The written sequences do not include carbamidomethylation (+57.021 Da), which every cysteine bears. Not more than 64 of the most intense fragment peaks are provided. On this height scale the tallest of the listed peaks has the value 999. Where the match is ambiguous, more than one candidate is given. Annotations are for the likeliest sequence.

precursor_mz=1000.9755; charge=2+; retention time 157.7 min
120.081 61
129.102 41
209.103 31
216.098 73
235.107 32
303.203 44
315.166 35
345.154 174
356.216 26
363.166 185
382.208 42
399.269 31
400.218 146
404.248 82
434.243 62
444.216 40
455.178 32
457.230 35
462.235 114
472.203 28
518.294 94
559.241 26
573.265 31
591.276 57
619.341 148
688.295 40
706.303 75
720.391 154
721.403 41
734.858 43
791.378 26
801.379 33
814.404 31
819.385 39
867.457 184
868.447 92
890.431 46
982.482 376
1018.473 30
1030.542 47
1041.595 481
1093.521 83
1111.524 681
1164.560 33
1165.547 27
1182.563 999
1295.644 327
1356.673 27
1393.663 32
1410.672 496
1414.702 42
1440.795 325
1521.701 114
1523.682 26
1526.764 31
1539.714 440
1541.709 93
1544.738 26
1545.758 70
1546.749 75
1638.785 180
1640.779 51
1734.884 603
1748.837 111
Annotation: 303.203 [y3]; 404.248 [y4]; 518.294 [y5]; 619.341 [y6]; 720.391 [y7]; 867.457 [y8]; 982.482 [y9]; 1111.524 [y10]; 1182.563 [y11]; 1295.644 [y12]; 1410.672 [y13]; 1539.714 [y14]; 1638.785 [y15]; 235.107 [b2]; 363.166 [b3]; 462.235 [b4]; 591.276 [b5]; 706.303 [b6]; 819.385 [b7]; 890.431 [b8]; 129.102 [y1-H2O]; 1093.521 [y10-H2O]; 1164.560 [y11-H2O]; 1521.701 [y14-H2O]; 1748.837 [y16-H2O]; 345.154 [b3-H2O]; 573.265 [b5-H2O]; 688.295 [b6-H2O]; 801.379 [b7-H2O]; 434.243 [a4]; 216.098 [internal SQ]; 315.166 [internal SQV]; 457.230 [internal VEDL]; 472.203 [internal QVED]; 120.081 [imm(F)]
Assignment: FSQVEDLAEDFTTNTGVK [99%]
Molecular formula: C87H133N21O33; Intensity explained: 69%; Bonds covered: 14 of 17; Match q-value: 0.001; Measured neutral mass: 1999.936 Da; Residues whose order the peaks leave open: F1-S2, G16-K18

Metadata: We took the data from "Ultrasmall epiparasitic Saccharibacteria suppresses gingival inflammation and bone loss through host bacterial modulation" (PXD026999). Derived from Schaalia odontolytica. Sample conditions: material: cell wall; medium: brain heart infusion (BHI) broth; time: 24 h growth; extract: mutanolysin-released cell wall proteins. The protease used was trypsin. Measured on Orbitrap Fusion.